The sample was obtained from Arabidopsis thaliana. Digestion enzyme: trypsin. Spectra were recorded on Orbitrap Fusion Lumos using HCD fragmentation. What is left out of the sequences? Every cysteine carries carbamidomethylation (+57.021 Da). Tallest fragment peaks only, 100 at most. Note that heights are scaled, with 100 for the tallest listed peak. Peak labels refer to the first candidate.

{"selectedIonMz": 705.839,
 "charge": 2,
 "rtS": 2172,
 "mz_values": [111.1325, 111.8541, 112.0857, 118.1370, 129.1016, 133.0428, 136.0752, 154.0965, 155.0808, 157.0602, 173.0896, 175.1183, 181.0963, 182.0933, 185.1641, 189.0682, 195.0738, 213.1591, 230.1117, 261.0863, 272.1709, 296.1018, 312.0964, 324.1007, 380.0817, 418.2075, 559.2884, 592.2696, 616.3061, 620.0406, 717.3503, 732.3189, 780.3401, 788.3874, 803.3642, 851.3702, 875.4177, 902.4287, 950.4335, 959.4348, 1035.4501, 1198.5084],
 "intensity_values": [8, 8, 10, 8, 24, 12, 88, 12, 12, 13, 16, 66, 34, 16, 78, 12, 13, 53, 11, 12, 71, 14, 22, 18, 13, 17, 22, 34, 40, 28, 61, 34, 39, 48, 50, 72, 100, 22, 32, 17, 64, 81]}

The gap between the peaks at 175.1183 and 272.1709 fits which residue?
The gap comes to 97.0526. The residue that fits is proline (P), residue mass 97.0528.

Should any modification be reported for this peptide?
None.

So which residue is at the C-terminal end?
Arginine (R)

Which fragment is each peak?
  175.1183 y1+ +R
  272.1709 y2+ +P
  616.3061 y6+
  717.3503 y7+ +T
  788.3874 y8+ +A
  875.4177 y9+ +S
  1035.4501 y10+ +C
  1198.5084 y11+ +Y
  213.1591 b2+ +VI
  185.1641 a2+
  155.0808 internal AT-H2O
  173.0896 internal AT
  230.1117 internal ATG
  324.1007 internal YC
  112.0857 R-NH3 immonium
  133.0428 C(cam) immonium
  136.0752 Y immonium

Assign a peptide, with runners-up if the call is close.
{"VIYCSATGASEPR": "confident"}

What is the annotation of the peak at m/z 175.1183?
At m/z 175.1183: y1+, corresponding to the last residue (R), charge 1+.

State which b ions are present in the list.
b2.

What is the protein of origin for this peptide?
Protein FORGETTER 1 (FGT1, F4IF36), residues 425 to 437 (not unique: other genes encoding it, 3).

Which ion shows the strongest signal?
Peak m/z 875.4177 -> y9+: the last 9 residues (SATGASEPR), charge 1+.